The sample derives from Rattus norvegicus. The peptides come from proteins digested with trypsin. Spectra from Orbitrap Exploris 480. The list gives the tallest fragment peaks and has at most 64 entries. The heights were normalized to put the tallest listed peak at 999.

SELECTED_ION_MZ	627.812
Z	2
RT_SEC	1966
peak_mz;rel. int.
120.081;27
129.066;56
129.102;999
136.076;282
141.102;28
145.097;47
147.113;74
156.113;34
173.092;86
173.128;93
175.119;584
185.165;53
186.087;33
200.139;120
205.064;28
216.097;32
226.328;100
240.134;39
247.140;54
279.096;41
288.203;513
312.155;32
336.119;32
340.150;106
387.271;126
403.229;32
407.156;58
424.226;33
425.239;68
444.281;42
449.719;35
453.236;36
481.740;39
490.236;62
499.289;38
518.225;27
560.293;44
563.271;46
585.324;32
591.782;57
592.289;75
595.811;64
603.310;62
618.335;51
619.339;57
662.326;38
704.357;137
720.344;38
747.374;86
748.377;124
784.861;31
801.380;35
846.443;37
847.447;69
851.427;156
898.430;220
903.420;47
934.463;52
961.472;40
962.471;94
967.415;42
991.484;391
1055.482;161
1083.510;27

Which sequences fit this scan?
AKGM[Oxidation]FTAEDLR 99%

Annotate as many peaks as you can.
120.081 immonium F
175.119 y1
200.139 b2
240.134 b3-NH3
288.203 y2
403.229 y3
560.293 y10-CH4SO^2
592.289 y10^2
595.811 precursor-CH4SO^2
603.310 y5
704.357 y6
851.427 y7
903.420 b9-CH4SO
934.463 y8-CH4SO
967.415 b9
991.484 y9-CH4SO
1055.482 y9

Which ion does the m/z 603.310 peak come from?
m/z 603.310 is y5: the last 5 residues (AEDLR), charge 1+.